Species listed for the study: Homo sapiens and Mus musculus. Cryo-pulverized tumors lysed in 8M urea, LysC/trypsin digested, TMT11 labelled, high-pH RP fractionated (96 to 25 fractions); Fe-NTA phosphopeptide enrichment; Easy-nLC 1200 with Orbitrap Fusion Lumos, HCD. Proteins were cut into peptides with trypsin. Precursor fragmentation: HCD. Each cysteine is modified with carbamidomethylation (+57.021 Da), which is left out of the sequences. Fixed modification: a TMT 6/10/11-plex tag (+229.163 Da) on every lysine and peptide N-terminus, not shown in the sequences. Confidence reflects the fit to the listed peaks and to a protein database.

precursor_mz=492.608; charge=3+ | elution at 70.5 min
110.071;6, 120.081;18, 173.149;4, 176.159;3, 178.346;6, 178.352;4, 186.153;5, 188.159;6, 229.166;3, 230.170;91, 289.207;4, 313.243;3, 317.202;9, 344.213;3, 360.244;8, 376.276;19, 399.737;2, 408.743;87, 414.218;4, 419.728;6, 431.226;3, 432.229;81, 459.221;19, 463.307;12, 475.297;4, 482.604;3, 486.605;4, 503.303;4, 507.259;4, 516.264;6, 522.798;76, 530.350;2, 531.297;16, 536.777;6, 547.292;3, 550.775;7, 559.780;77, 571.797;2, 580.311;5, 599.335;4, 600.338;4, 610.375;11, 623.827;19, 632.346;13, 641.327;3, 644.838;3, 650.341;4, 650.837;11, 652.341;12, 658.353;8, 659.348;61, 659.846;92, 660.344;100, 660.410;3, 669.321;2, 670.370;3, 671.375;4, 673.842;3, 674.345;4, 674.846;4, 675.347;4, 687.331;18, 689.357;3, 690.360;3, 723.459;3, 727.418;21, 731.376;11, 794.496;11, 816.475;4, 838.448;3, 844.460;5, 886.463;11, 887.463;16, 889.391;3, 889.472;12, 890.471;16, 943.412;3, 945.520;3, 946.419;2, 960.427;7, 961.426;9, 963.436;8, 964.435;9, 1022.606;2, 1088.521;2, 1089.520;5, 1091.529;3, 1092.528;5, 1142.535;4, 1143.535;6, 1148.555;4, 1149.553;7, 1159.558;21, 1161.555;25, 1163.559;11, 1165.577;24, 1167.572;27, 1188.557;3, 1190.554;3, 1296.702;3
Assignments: nothing assigned
Possible peptides: none found
Measured neutral mass: 1474.802 Da